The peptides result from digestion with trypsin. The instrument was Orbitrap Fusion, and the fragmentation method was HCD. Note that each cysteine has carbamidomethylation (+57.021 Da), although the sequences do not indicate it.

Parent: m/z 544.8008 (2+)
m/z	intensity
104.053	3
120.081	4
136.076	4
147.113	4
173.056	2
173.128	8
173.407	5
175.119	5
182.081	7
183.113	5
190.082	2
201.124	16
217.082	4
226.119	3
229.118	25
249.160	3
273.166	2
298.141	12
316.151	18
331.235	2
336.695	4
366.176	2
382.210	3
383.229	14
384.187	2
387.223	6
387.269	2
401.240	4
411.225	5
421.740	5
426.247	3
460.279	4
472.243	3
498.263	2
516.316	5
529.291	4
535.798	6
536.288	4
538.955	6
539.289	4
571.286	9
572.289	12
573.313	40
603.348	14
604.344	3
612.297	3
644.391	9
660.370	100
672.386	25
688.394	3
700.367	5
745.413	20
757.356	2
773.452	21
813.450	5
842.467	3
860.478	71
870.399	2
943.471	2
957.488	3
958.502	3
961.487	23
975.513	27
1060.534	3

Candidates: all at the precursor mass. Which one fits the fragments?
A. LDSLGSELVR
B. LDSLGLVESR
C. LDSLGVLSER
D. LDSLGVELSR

LDSLGSELVR, labeled A. How many b and y ions does each candidate match? 11 for A, 9 for B, 9 for C and 9 for D.

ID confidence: 0.99
Labelled peaks: 175.119: y1 +R, 387.269: y3 +LV, 516.316: y4 +E, 603.348: y5 +S, 660.370: y6 +G, 773.452: y7 +L, 387.223: y7 2+, 860.478: y8 +S, 975.513: y9 +D, 229.118: b2 +LD, 316.151: b3 +S, 842.467: y8-H2O, 421.740: y8-H2O 2+, 957.488: y9-H2O, 958.502: y9-NH3, 298.141: b3-H2O, 411.225: b4-H2O, 201.124: a2, 535.798: parent-H2O 2+, 536.288: parent-NH3 2+, 217.082: internal SE